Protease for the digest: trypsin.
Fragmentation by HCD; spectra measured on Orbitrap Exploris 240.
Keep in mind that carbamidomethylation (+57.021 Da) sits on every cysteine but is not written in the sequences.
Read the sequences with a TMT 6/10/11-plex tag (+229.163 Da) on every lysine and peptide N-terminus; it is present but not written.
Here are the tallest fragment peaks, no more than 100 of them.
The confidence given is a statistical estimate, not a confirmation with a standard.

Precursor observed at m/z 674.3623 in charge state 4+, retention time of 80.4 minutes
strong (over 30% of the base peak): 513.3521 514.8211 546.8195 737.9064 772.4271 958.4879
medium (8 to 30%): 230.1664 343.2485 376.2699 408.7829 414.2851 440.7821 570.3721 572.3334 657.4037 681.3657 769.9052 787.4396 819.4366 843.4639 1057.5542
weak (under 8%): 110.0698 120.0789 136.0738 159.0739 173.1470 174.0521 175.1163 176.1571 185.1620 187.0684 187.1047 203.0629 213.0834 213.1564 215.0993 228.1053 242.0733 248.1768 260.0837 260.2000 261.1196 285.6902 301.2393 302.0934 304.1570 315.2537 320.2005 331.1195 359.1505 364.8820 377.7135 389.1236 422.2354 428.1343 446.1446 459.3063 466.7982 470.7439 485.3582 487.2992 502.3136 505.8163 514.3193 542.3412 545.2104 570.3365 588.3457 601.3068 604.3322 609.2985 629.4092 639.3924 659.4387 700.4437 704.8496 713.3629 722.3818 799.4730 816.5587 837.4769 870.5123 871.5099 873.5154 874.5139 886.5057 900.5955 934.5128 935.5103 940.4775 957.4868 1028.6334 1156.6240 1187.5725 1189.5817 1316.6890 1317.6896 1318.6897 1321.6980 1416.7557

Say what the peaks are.
* 159.0739 = internal DA-CO
* 185.1620 = internal VI-CO
* 187.0684 = internal DA
* 187.1047 = internal DV-CO
* 203.0629 = internal SD
* 213.0834 = internal DP
* 213.1564 = internal VI
* 215.0993 = internal DV
* 230.1664 = cleaved tag
* 242.0733 = internal GSD-H2O
* 260.0837 = internal GSD
* 302.0934 = internal DAD
* 315.2537 = a1
* 331.1195 = internal GSDA
* 343.2485 = b1
* 359.1505 = internal VGSD
* 364.8820 = y5+++
* 376.2699 = y1
* 389.1236 = internal SDAD
* 408.7829 = y3-CH4SO++
* 414.2851 = b2
* 440.7821 = y3++
* 459.3063 = y2-CH4SO
* 485.3582 = a3
* 513.3521 = b3
* 514.8211 = y5-CH4SO++
* 546.8195 = y5++
* 570.3365 = internal PDK
* 570.3721 = b4
* 572.3334 = y6-CH4SO++
* 604.3322 = y6++
* 629.4092 = a5
* 639.3924 = b5-H2O
* 657.4037 = b5
* 681.3657 = y7-CH4SO++
* 704.8496 = y7-NH3++
* 713.3629 = y7++
* 737.9064 = y8-CH4SO++
* 769.9052 = y8++
* 772.4271 = b6
* 787.4396 = y9-CH4SO++
* 816.5587 = y3-CH4SO
* 819.4366 = y9++
* 843.4639 = b7
* 940.4775 = b8-H2O
* 958.4879 = b8
* 1028.6334 = y5-CH4SO
* 1057.5542 = b9
* 1156.6240 = b10

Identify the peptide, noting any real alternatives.
1. IAVGSDADVVIW[+31.9898]DPDKM[+15.9949]K - 90%

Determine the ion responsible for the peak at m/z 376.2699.
The m/z 376.2699 peak is y1, meaning the last residue (K), charge 1+.

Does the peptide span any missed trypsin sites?
Yes, 1: after K16.